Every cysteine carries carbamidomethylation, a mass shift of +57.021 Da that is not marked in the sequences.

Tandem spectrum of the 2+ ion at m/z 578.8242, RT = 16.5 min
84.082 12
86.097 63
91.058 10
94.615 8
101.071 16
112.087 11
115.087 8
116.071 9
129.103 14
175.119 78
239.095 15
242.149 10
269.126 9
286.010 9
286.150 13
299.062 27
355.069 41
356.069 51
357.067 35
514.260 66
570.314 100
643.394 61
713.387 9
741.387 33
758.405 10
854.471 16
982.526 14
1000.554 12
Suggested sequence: RLEDAGVIQR - 99%
Elemental formula: C48H85N17O16
Monoisotopic mass: 1155.6360 Da
Matched intensity: 66%
Cleavages seen: 5 of 9
From protein: Lrp-family transcriptional regulator (CCNA_03281, A0A0H3CCW8)
Location: 44-53
Precursor neutral mass: 1155.634 Da
Residues the ladder does not order: R1-E3, A5-V7
Peak labels: precursor-NH3++ (570.31), y1 (175.12), b4 (514.26), Imm-L/I (86.10), y6 (643.39), b7 (741.39), b8 (854.47), Imm-Q (101.07), b9 (982.53), y2-NH3 (286.15), Imm-R-NH3 (112.09), internal-IQ (242.15), y7 (758.41), a7 (713.39)

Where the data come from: organism=Caulobacter vibrioides. Digestion enzyme: trypsin. The spectra come from Q Exactive Plus, and fragmentation was by HCD.